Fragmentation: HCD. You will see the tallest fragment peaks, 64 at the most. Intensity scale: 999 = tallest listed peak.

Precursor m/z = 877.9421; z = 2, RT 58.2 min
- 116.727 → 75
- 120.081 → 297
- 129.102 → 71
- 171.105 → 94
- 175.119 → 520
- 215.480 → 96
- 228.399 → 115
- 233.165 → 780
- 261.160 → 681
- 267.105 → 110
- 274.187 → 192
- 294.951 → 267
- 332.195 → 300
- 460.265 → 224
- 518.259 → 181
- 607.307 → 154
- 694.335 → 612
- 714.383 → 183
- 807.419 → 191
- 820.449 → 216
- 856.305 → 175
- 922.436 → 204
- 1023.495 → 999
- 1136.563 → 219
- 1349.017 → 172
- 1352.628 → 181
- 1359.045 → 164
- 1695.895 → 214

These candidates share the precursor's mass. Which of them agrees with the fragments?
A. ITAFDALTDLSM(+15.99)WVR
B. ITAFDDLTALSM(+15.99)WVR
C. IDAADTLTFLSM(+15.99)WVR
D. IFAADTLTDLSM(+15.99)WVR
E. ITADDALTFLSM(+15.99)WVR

IFAADTLTDLSM(+15.99)WVR, listed as D. Compare the matched b and y ions: 9 for A, 6 for B, 6 for C, 13 for D and 6 for E.

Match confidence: almost certain
Annotation:
175.119: y_1
274.187: y_2
460.265: y_3
607.307: y_4
694.335: y_5
807.419: y_6
922.436: y_7
1023.495: y_8
1136.563: y_9
1352.628: y_11
261.160: b_2
332.195: b_3
518.259: b_5
714.383: b_7-H2O
233.165: a_2
120.081: immonium F